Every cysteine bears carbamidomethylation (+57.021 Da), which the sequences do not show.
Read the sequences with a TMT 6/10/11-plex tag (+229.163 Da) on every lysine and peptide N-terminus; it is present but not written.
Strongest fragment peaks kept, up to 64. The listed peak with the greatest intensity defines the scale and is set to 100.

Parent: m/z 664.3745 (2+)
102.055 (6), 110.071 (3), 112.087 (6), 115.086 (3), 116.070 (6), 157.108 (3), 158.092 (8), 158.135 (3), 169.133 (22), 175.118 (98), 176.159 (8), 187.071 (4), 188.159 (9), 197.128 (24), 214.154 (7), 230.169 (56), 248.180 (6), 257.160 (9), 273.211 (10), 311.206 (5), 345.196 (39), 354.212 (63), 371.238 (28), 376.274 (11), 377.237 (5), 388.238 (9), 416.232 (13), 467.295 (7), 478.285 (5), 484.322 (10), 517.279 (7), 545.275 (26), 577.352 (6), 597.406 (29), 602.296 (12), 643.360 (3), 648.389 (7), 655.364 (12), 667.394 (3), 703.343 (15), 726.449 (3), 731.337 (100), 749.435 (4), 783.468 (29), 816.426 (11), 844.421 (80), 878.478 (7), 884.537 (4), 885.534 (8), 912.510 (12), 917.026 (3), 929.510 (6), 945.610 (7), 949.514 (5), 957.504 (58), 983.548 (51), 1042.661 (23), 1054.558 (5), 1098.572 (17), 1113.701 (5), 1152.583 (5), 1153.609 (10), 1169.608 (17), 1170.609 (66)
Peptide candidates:
1. DAEGEILPVR: 0.99
Mods: only the fixed ones; Calculated mass: 1326.7346 Da; Bonds covered: 9 of 9; Taxon: Nematostella vectensis; Precursor neutral mass: 1326.734 Da; Order not shown by the fragments: none
Assignments: 175.12 (y1) | 371.24 (y3) | 484.32 (y4) | 597.41 (y5) | 726.45 (y6) | 783.47 (y7) | 912.51 (y8) | 983.55 (y9) | 345.20 (b1) | 416.23 (b2) | 545.28 (b3) | 602.30 (b4) | 731.34 (b5) | 844.42 (b6) | 957.50 (b7) | 1054.56 (b8) | 157.11 (y1-18) | 158.09 (y1-17) | 257.16 (y2-17) | 354.21 (y3-17) | 467.30 (y4-17) | 388.24 (a2) | 517.28 (a3) | 703.34 (a5) | 816.43 (a6) | 929.51 (a7) | 655.36 (precursor-18^2) | 169.13 (int(PV-28)) | 187.07 (int(EG)) | 197.13 (int(PV)) | 102.06 (imm. E) | 112.09 (imm. R-17) | 230.17 (cleaved tag)

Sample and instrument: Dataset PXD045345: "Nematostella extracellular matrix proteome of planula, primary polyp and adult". Sample source (organism): Nematostella vectensis. Sample conditions: material: decellularized mesoglea (extracellular matrix). Digestion of the proteins employed trypsin. The measurements were made on Q Exactive.